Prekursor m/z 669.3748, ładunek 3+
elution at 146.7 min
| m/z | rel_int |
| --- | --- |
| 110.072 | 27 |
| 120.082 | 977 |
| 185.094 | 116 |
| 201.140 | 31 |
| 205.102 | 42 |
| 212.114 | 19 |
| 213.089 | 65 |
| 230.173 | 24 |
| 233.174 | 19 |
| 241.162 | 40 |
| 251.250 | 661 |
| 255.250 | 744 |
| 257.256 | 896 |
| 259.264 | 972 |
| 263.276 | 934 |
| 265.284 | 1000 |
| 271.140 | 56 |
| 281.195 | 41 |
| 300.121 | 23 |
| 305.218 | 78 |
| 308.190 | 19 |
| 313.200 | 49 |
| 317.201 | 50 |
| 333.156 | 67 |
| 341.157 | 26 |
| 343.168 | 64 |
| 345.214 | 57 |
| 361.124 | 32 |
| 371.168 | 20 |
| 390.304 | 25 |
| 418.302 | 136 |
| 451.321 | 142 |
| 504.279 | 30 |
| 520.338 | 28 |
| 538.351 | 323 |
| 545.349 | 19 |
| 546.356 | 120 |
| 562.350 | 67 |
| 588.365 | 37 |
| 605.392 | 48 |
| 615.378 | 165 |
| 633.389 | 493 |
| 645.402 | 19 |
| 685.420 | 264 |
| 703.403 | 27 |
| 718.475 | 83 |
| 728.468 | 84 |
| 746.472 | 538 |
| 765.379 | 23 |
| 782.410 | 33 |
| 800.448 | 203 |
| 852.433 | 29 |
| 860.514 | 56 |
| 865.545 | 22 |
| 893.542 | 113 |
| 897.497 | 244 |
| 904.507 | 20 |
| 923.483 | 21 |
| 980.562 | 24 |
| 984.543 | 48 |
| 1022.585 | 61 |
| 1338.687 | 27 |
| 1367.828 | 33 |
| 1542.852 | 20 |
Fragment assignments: F immonium 120.082, internal SPD 300.121, a1 390.304, b1 418.302, y1 451.321, y2-H2O 520.338, y2 538.351, b2 546.356, a3 605.392, b3-H2O 615.378, b3 633.389, y3 685.420, a4 718.475, b4-H2O 728.468, b4 746.472, y4 800.448, a5 865.545, b5 893.542, y5 897.497, y6 984.543, b6 1022.585
Proposed sequence: [TMTpro]-LQSLFESPDFSK[TMTpro] (confident)
Molecular formula: C80[13C]14H146N16[15N]4O27 | Calculated mass: 2005.1017 Da | Precursor error: +0.4 ppm | Matched intensity: 38% | Cleavages seen: 11 of 11 | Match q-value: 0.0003 | Observed mass: 2005.103 Da

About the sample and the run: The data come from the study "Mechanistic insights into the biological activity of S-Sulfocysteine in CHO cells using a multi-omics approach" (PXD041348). Sampled organism(s): Cricetulus griseus. The sample: run type: fraction series; strain: CHO-K1 GS; material: cells; extract: tryptic peptides, high pH reversed-phase fraction; fraction: fraction 3. Proteolysis was carried out with trypsin. Run on timsTOF Pro.